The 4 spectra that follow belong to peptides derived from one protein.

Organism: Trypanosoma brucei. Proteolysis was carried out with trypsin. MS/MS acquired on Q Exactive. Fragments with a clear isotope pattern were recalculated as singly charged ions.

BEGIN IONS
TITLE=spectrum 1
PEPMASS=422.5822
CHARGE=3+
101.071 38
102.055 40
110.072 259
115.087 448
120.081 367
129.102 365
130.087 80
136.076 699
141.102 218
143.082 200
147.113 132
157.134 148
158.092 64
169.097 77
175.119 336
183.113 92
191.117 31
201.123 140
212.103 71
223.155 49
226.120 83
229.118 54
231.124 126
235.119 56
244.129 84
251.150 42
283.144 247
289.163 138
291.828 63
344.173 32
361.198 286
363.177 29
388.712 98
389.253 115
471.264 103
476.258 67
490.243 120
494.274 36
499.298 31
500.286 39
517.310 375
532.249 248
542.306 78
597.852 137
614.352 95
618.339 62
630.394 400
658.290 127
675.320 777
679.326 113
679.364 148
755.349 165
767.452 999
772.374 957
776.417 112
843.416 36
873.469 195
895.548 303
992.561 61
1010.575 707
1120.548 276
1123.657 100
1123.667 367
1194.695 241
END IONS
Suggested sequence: AAIN(deam)KHIQTLR, probability 0.98
Assigned peaks:
immonium Q	101.07
immonium H	110.07
a2	115.09
b2	143.08
y1-NH3	158.09
y1	175.12
y3	389.25
internal IN(deam)KH	494.27
y4-H2O	499.30
y4-NH3	500.29
y4	517.31
y10²⁺	597.85
b6-H2O	618.34
y5	630.39
y6	767.45
y7	895.55
y8-H2O	992.56
y8	1010.58
y9	1123.66
y10	1194.70

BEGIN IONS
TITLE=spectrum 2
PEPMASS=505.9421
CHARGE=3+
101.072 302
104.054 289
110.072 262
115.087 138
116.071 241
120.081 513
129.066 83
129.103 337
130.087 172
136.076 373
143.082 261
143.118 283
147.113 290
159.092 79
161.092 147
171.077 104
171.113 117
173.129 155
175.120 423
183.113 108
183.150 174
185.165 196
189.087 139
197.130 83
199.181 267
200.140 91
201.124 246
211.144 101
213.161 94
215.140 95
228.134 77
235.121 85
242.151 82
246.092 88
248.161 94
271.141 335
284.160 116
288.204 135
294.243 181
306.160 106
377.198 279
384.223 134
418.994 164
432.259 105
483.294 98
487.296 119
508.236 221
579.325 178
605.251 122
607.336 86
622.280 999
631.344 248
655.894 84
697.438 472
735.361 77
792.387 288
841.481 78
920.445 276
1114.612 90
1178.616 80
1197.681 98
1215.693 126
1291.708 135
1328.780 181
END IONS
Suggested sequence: AAQIVIGAGINMAMR, probability 0.99
Assigned peaks:
immonium Q	101.07
immonium M	104.05
a2	115.09
b2	143.08
y1	175.12
internal IGA	242.15
b3	271.14
y2	306.16
y3	377.20
b4	384.22
b5	483.29
y4	508.24
y5-NH3	605.25
y5	622.28
y6	735.36
y7	792.39
y9	920.45

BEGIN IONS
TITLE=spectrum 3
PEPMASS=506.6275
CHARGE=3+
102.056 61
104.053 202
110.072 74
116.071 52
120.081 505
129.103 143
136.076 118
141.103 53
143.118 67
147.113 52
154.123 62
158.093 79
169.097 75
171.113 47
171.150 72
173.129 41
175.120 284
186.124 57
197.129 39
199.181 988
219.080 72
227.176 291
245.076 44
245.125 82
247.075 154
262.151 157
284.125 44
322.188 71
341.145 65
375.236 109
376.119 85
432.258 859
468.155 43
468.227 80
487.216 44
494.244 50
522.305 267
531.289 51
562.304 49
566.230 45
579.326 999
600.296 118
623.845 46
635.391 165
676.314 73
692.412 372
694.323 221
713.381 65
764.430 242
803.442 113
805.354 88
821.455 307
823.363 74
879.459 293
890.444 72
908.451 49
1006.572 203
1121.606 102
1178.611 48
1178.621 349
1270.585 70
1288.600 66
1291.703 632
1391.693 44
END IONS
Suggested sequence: LIIGDK(cam)EIFGISR, probability 0.90
Assigned peaks:
immonium E	102.06
immonium F	120.08
internal IG-CO	143.12
y1-NH3	158.09
internal IG	171.11
y1	175.12
a2	199.18
b2	227.18
y2-NH3	245.13
y2	262.15
y3	375.24
y4	432.26
internal GDK(cam)E	487.22
y5-NH3	562.30
y5	579.33
y6	692.41
y7-H2O	803.44
y7	821.46
y8	1006.57
y9	1121.61
y10	1178.62
y11	1291.70

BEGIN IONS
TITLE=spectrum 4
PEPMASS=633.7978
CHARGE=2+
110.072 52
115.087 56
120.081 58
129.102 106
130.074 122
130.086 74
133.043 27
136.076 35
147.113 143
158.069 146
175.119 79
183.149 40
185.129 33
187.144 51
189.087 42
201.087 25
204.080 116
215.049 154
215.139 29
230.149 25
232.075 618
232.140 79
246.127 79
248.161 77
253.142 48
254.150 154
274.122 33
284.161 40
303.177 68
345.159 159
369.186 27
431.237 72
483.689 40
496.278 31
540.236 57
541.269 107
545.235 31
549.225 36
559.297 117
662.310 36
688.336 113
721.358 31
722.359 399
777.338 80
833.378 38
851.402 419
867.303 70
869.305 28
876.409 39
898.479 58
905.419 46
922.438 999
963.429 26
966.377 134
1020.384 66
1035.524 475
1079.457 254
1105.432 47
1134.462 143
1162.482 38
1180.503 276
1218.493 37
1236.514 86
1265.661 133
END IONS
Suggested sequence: AC(cam)IAEYQQAGR, probability 0.99
Assigned peaks:
immonium C(cam)	133.04
immonium Y	136.08
y1	175.12
internal IA	185.13
internal AE	201.09
a2	204.08
b2	232.08
y2	232.14
internal C(cam)I-CO	246.13
internal C(cam)I	274.12
y3	303.18
b3	345.16
y4	431.24
b5	545.24
y5	559.30
y6	722.36
y7	851.40
y8-NH3	905.42
y8	922.44
y9	1035.52

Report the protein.
Bifunctional ligase/repressor BirA (birA, P06709, Escherichia coli).

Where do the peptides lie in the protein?
AAINKHIQTLR (34-44), ACIAEYQQAGR (106-116), AAQIVIGAGINMAMR (198-212), LIIGDKEIFGISR (278-290).

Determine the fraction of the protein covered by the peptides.
The peptides include 50 of the 321 residues of the protein (16%).